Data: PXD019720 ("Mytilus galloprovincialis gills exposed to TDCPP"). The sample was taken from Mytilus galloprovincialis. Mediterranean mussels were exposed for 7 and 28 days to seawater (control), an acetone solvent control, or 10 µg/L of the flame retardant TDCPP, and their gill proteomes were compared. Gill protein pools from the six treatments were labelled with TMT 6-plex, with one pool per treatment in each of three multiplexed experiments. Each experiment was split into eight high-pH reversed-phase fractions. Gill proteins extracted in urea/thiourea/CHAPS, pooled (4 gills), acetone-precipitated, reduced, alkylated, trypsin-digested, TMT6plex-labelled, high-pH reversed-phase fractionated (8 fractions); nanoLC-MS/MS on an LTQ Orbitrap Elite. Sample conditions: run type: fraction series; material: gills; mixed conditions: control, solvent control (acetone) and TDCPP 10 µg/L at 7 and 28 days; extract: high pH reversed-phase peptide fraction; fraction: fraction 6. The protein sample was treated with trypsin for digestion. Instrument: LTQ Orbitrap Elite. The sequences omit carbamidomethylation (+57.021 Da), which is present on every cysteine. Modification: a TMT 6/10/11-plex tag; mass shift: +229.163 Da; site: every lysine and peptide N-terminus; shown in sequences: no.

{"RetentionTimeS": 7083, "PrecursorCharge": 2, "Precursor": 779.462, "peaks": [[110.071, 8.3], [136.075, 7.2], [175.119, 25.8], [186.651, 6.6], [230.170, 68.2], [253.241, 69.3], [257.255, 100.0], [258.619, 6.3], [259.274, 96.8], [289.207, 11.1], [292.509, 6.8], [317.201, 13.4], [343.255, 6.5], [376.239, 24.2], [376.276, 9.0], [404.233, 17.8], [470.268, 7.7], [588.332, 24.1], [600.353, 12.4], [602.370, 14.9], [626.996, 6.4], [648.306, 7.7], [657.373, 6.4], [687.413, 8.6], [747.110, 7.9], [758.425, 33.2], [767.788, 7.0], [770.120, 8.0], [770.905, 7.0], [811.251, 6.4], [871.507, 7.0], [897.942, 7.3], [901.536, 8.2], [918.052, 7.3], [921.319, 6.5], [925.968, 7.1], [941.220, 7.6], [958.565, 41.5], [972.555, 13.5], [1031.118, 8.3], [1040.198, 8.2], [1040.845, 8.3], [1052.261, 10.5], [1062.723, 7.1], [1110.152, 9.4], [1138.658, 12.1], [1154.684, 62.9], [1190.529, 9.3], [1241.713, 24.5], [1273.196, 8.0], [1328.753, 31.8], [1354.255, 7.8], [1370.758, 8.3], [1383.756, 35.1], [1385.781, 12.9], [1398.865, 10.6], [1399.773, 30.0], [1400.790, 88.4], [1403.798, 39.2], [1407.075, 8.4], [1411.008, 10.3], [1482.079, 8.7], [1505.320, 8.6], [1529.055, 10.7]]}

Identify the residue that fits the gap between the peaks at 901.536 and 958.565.
The match is glycine (G): gap 57.029, residue mass 57.021.

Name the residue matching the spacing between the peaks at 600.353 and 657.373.
For a gap of 57.020, the match is glycine (G), with residue mass 57.021.

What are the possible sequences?
SSPVGTLTVNVVR - 99%

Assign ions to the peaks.
y1 (175.12), whole tag (230.17), a1 (289.21), b1 (317.20), a2 (376.24), b2 (404.23), y4-NH3 (470.27), b4 (600.35), b5 (657.37), y6 (687.41), b6 (758.43), b7 (871.51), y8 (901.54), y9 (958.57), b8 (972.56), y11 (1154.68), y12 (1241.71)